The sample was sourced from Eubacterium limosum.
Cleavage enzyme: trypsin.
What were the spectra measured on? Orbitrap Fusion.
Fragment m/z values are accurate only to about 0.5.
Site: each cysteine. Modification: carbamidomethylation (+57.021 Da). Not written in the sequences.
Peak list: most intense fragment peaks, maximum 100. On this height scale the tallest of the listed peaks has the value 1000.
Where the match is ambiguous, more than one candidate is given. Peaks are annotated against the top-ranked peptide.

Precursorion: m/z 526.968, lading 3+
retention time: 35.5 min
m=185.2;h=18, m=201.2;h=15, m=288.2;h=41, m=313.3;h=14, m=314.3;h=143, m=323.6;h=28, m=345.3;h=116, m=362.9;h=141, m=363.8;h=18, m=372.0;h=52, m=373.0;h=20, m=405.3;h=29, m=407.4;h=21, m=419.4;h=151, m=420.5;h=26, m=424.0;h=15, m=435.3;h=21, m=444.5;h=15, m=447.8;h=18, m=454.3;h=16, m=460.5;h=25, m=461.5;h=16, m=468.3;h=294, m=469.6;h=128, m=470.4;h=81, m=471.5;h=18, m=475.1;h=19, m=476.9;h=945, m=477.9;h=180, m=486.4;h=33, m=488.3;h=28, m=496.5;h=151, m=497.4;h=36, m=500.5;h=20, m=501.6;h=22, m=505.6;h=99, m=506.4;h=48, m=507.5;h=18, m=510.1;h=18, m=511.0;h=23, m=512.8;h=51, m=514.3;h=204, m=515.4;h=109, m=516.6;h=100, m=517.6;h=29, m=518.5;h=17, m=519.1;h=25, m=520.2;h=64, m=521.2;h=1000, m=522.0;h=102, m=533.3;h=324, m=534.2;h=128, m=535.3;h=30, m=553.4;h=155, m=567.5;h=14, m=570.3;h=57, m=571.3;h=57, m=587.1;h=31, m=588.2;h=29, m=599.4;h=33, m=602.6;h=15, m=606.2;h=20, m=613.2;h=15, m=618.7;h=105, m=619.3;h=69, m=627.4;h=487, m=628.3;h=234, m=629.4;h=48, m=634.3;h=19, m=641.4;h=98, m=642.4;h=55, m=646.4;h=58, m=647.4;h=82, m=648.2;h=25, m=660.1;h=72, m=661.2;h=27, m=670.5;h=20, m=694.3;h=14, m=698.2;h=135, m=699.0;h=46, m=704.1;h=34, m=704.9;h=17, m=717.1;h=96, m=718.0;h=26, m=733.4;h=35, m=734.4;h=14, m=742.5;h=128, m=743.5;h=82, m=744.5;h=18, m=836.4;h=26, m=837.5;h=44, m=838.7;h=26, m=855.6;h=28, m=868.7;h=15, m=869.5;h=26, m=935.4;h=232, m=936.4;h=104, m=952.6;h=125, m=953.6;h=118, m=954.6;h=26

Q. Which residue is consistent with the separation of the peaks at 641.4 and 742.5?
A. The step is 101.1; threonine (T) has residue mass 101.0 and matches it.

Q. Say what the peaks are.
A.
314.3	b5++
362.9	b6++ or y6-H2O++
407.4	y3
419.4	b7++ or y7-H2O++
469.6	b8++
476.9	y8++
496.5	b9-H2O++
505.6	b9++
514.3	b4
521.2	precursor-H2O+++
533.3	y9++
570.3	y4
587.1	b10++
627.4	b5
628.3	b5 M+1
641.4	y5
647.4	y11++
717.1	b12++
742.5	y6
837.5	b7
838.7	b7 M+1
855.6	y7
952.6	y8

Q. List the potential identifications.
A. {"REDILPLTAYFLK": "almost certain, 99%"}

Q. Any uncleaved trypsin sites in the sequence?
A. 1 (after R1).

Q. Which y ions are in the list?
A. y3, y4, y5, y6, y7, y8, y9 and y11.

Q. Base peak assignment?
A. Peak m/z 521.2 -> precursor-H2O+++: the whole peptide after loss of water.

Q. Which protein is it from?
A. Sigma 54-interacting transcriptional regulator (PTZ04_18790, A0ABT5UTK5), residues 343 to 355 (other genes whose proteins hold it: 2).